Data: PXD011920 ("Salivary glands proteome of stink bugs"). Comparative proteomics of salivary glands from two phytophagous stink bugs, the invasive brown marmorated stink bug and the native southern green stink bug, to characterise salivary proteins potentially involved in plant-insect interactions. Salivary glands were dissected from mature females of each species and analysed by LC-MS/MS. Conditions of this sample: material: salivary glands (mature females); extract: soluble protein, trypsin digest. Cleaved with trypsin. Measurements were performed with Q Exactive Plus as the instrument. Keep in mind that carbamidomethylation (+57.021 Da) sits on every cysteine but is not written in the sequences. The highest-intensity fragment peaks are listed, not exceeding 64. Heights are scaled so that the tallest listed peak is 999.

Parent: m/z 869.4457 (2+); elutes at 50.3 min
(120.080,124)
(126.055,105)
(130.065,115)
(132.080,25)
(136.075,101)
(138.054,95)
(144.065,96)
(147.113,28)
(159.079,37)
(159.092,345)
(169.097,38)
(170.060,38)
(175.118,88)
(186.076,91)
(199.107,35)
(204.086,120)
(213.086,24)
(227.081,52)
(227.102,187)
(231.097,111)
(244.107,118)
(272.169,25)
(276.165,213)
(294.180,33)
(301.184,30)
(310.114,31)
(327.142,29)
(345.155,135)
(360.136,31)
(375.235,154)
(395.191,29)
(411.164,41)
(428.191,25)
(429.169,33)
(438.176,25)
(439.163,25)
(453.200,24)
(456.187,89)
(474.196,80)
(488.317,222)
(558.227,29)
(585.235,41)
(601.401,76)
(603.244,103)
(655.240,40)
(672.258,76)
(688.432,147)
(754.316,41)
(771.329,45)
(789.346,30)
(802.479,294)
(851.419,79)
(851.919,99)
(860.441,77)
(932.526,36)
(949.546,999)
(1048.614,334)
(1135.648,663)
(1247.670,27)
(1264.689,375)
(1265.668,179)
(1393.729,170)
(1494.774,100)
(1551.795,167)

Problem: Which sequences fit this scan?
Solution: WGTEESVFNSILVTR (99%)

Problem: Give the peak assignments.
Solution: y8 949.546, y10 1135.648, y11 1264.689, imm. W 159.092, y9 1048.614, y7 802.479, y4 488.317, y2 276.165, y12 1393.729, y14 1551.795, y3 375.235, y6 688.432, b3 345.155, imm. F 120.080, b2 244.107, internal-TE 231.097, b5 603.244, y13 1494.774, b4-H2O 456.187, y1 175.118, b4 474.196, parent-H2O++ 860.441, b6-H2O 672.258, y5 601.401, b7-H2O 771.329, b5-H2O 585.235, y8-NH3 932.526, b7 789.346, b3-H2O 327.142, y11-NH3 1247.670, internal-TE-H2O 213.086